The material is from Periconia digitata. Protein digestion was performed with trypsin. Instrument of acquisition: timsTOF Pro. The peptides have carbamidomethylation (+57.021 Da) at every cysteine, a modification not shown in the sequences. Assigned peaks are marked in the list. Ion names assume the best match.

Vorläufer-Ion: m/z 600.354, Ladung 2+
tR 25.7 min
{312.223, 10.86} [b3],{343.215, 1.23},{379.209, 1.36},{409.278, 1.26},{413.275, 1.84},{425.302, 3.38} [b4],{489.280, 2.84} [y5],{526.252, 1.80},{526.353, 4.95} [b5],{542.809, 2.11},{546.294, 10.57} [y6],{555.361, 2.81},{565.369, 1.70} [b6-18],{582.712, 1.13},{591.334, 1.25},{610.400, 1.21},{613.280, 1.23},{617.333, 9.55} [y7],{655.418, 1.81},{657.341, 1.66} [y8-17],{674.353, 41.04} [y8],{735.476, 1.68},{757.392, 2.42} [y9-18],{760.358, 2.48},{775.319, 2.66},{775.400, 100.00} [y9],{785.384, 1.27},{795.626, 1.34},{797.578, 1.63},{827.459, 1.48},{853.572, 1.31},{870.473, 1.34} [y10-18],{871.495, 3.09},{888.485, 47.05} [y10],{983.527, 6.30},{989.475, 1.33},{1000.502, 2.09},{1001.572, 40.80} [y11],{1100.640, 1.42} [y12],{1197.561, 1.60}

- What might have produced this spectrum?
  VVLITGAGSGIGR [0.99]

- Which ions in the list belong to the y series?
  y5, y6, y7, y8, y9, y10, y11 and y12.

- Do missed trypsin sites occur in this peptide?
  Count: 0.